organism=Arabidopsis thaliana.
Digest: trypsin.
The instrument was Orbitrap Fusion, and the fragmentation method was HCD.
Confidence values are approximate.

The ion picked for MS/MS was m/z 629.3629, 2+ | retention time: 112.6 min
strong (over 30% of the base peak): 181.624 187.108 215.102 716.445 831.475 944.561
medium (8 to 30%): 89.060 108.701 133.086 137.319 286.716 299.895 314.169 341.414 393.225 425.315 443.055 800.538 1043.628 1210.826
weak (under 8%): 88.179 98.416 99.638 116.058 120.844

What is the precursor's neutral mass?
1256.711 Da, found by subtracting 1.00728 from the m/z and multiplying the difference by 2.

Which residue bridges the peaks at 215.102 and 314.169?
The gap equals 99.067 and corresponds to valine (V), which has a residue mass of 99.068.

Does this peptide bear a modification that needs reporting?
No modification to report.

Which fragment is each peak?
393.225 = y3 +AFR | 716.445 = y6 +PLL | 831.475 = y7 +D | 944.561 = y8 +L | 1043.628 = y9 +V | 215.102 = b2 +DV | 314.169 = b3 +V | 187.108 = a2

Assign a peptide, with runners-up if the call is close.
DVVLDPLLAFR
ID confidence: 99%

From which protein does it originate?
Dihydrolipoyllysine-residue acetyltransferase component 1 of pyruvate dehydrogenase complex, mitochondrial (LTA3, Q0WQF7), residues 438 to 448; number of other genes with the same peptide: 3.

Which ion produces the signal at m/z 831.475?
m/z 831.475 corresponds to y7, i.e. the last 7 residues (DPLLAFR), charge 1+.

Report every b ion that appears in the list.
b2 and b3.